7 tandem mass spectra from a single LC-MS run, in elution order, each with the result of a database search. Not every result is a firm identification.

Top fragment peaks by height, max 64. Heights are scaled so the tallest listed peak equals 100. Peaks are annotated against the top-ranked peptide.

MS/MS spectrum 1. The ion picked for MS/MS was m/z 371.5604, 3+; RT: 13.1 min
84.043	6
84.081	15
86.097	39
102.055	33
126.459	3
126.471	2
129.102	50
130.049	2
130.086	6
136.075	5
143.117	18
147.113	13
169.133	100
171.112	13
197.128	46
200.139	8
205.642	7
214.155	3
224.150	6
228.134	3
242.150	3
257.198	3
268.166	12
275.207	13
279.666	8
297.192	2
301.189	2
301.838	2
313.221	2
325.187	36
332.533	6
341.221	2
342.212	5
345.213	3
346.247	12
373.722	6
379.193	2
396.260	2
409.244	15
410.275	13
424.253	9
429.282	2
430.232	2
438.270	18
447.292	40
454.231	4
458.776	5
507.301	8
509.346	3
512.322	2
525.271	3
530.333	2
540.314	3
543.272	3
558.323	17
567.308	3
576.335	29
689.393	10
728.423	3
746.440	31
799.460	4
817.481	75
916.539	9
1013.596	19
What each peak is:
84.043 → E-H2O immonium
84.081 → K-NH3 immonium
86.097 → L/I immonium
102.055 → E immonium
129.102 → y1-H2O
130.086 → y1-NH3
143.117 → int VA-CO
147.113 → y1
169.133 → a2
171.112 → int VA
197.128 → b2
200.139 → int AK
224.150 → y4^2
228.134 → int VAG
242.150 → int AGI
257.198 → y2-H2O
268.166 → int PVA
275.207 → y2
279.666 → y5-H2O^2
301.189 → int TAK
325.187 → int PVAG
345.213 → y6^2
346.247 → y3
373.722 → y7^2
396.260 → a5
409.244 → y8^2
424.253 → b5
429.282 → y4-H2O
430.232 → int ETAK
438.270 → int PVAGI
447.292 → y4
458.776 → y9^2
507.301 → y10^2
558.323 → y5-H2O
576.335 → y5
728.423 → y7-H2O
746.440 → y7
799.460 → y8-H2O
817.481 → y8
916.539 → y9
1013.596 → y10
Peptide call: VPVAGIETAKK, probability 99%
Taxon: Sordaria macrospora

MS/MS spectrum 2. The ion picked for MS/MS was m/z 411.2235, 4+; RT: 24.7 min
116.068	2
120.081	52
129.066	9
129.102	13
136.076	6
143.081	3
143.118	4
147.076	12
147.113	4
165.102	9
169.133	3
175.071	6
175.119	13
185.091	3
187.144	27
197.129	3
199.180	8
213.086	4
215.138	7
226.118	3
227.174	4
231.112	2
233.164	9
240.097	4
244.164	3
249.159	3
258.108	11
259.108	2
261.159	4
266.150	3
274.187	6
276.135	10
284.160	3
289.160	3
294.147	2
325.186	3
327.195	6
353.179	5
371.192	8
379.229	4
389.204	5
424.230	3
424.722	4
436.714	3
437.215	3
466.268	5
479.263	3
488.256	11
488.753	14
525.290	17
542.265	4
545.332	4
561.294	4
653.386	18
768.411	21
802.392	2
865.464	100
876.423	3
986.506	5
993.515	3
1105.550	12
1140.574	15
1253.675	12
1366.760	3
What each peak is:
120.081 → F immonium
147.076 → a2
175.071 → b2
175.119 → y1
185.091 → int PD-CO
187.144 → int TL-CO
197.129 → int TL-H2O
199.180 → int LI-CO
213.086 → int PD
215.138 → int TL
226.118 → int QP
227.174 → int LI
233.164 → int IF-CO
258.108 → b3-H2O
261.159 → int IF
274.187 → y2
276.135 → int FQ
289.160 → y7^3
327.195 → y5^2
371.192 → b4-H2O
389.204 → b4
424.230 → y7-H2O^2
424.722 → y7-NH3^2
488.256 → y8-H2O^2
488.753 → y8-NH3^2
525.290 → y4
653.386 → y5
768.411 → y6
865.464 → y7
993.515 → y8
1253.675 → y10
1366.760 → y11
Peptide call: SSTLIFQPDKNHVR, probability 99%
Taxon: Sordaria macrospora

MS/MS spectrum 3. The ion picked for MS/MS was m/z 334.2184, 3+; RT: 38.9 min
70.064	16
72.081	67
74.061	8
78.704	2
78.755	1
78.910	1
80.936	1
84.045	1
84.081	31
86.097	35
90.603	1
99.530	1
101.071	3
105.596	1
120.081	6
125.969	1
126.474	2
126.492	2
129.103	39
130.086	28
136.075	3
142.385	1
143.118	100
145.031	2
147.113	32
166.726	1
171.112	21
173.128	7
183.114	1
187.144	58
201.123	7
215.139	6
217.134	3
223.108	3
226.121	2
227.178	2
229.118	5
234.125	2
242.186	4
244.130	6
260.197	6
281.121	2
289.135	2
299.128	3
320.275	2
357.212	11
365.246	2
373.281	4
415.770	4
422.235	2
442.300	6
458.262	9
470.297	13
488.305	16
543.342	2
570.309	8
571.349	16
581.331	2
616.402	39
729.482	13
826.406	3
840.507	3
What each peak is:
74.061 → y1^2
84.045 → Q-NH3 immonium
84.081 → K-NH3 immonium
86.097 → L/I immonium
101.071 → Q immonium
129.103 → y1-H2O
130.086 → y1-NH3
147.113 → y1
187.144 → y3^2
215.139 → b2
242.186 → y2-H2O
260.197 → y2
373.281 → y3
Peptide call: LTTIAQLLK, probability 40% or none of these, probability 60%

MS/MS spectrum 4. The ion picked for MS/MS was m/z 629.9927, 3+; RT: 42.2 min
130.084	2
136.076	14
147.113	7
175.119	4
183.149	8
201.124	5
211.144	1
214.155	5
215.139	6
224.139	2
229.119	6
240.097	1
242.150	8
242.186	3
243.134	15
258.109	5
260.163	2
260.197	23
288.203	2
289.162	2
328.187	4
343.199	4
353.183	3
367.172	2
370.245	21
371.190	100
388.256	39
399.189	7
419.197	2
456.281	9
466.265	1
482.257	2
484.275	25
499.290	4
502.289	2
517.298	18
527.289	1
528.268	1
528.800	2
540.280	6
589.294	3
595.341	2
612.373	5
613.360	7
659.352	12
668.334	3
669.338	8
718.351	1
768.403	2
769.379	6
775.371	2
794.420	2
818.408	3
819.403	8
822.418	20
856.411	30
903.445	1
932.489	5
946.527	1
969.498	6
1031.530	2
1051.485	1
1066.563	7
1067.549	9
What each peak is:
136.076 → Y immonium
175.119 → y1
540.280 → y4
659.352 → b7
668.334 → y5
769.379 → y6
794.420 → a8
822.418 → b8
856.411 → y7
969.498 → y8
1066.563 → y9
Peptide call: KAGFPSAYPISTQTYTR, probability 99%
Taxon: Sordaria macrospora

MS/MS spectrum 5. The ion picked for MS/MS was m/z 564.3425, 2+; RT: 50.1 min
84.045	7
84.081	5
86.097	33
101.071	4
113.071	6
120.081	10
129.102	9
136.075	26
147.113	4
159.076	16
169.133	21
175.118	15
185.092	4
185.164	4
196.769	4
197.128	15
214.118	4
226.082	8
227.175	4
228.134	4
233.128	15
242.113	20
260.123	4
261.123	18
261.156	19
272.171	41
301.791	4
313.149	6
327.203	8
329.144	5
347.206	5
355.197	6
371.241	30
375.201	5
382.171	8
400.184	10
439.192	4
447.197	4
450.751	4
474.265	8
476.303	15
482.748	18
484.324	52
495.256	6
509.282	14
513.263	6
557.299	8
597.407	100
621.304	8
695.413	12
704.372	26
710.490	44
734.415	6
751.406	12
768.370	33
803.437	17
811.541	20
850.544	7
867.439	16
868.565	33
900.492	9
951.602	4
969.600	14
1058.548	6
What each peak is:
86.097 → L/I immonium
159.076 → b2
169.133 → int VP-CO
175.118 → y1
197.128 → int VP
227.175 → int IL
242.113 → b3-H2O
260.123 → b3
272.171 → y2
371.241 → y3
400.184 → b5-H2O
476.303 → y9-H2O^2
484.324 → y4
513.263 → b6-H2O
597.407 → y5
710.490 → y6
811.541 → y7
850.544 → y8-H2O
868.565 → y8
951.602 → y9-H2O
969.600 → y9
Peptide call: ASTGTILLVPR, probability 99%
Taxon: Sordaria macrospora
Likely also present: YPVFM(+15.99)AVER (2+, m/z 564.28): b2 261.123, y4 474.265, y5 621.304, y6 768.370, y7 867.439

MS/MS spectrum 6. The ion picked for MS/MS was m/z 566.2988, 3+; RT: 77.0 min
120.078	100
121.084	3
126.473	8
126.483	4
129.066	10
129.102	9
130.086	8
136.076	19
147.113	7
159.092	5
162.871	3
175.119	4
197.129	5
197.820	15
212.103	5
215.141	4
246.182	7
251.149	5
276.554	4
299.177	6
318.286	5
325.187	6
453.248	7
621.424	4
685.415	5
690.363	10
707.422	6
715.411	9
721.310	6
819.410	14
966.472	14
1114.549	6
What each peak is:
120.078 → F immonium
129.066 → b2
129.102 → y1-H2O
130.086 → y1-NH3
147.113 → y1
215.141 → y4-NH3^2
246.182 → y2
453.248 → b6-H2O
690.363 → y6
819.410 → y7
966.472 → y8
Peptide call: GAAGTILFFEDETVVK, probability 90%
Taxon: Sordaria macrospora

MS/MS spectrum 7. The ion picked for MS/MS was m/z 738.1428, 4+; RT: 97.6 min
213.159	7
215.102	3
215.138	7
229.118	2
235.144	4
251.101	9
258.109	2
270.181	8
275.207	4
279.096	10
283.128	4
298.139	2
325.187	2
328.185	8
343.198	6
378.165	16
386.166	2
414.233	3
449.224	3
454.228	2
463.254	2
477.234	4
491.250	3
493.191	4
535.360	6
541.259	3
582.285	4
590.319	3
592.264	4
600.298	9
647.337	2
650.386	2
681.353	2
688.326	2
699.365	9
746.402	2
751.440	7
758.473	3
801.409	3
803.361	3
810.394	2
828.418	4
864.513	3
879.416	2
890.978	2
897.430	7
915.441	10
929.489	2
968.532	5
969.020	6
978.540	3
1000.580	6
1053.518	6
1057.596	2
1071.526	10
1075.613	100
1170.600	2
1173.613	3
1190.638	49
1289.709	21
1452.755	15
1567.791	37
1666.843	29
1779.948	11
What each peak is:
213.159 → int VI
215.102 → int VD
215.138 → b2
229.118 → int EV
251.101 → int DY-CO
258.109 → int AGE
270.181 → int GVI
275.207 → y2
279.096 → int DY
325.187 → b3-H2O
328.185 → int IVD
343.198 → b3
378.165 → int VDY
386.166 → int QAGE
414.233 → b4
454.228 → b5-NH3
477.234 → int VDYV
491.250 → int IVDY
493.191 → int DYVD
535.360 → y4
541.259 → int PNLTD
582.285 → b6-H2O
600.298 → b6
650.386 → y5
681.353 → b7-H2O
688.326 → int PNLTDF
699.365 → b7
751.440 → y6
810.394 → b8-H2O
828.418 → b8
864.513 → y7
897.430 → b9-H2O
915.441 → b9
968.532 → y17^2
1053.518 → b11-H2O
1057.596 → y9-H2O
1071.526 → b11
1075.613 → y9
1170.600 → b12
1173.613 → y10-NH3
1190.638 → y10
1289.709 → y11
1452.755 → y12
1567.791 → y13
1779.948 → y15
Peptide call: TLQAGEVESVGVIVDYVDPNLTDFIKK, probability 99%
Taxon: Sordaria macrospora

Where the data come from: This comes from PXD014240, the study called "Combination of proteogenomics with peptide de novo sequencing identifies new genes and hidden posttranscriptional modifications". Source species: Sordaria macrospora. Conditions of this sample: strain: R19027 (wild type); genotype: wild type; genome: PRJNA391581; material: mycelium; time: 7 days; medium: BMM liquid medium; method: trypsin digestion, pH 8. enzyme=trypsin.